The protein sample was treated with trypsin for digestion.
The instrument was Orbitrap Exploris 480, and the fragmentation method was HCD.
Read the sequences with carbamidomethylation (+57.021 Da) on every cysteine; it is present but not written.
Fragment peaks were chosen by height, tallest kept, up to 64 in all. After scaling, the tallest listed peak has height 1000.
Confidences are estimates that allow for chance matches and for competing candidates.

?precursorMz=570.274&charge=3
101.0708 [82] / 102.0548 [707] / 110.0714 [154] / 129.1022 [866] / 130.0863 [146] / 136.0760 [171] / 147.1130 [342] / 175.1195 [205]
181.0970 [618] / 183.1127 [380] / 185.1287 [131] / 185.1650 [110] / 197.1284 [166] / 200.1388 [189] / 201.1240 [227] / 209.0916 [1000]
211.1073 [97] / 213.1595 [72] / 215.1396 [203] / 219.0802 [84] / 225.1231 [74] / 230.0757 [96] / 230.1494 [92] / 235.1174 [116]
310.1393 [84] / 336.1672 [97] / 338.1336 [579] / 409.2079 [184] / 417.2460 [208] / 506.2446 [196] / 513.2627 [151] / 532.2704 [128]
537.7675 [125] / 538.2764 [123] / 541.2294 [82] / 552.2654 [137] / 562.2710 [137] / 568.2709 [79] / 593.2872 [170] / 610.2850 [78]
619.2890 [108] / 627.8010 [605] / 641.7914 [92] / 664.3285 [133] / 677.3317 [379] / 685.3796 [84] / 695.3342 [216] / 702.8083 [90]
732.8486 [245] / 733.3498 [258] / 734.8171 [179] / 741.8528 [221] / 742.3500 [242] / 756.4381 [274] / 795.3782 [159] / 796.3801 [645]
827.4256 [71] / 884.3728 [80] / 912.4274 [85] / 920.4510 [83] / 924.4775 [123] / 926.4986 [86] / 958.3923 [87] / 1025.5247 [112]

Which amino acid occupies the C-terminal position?
The residue is lysine (K).

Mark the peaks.
a1 (102.0548), y1-H2O (129.1022), y1-NH3 (130.0863), immonium Y (136.0760), y1 (147.1130), b2-H2O (209.0916), internal ND (230.0757), internal TK (230.1494), b3-H2O (338.1336), y4 (417.2460), y9²⁺ (513.2627), y5 (532.2704), y10-NH3²⁺ (562.2710), y11-NH3²⁺ (619.2890), y11²⁺ (627.8010), y12²⁺ (677.3317), y6 (695.3342), y13-H2O²⁺ (732.8486), y13-NH3²⁺ (733.3498), y13²⁺ (741.8528), y13²⁺+i (742.3500), y7 (796.3801), y8 (924.4775), y9 (1025.5247)

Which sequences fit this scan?
EPEVNDTKTYDNGVK [confident]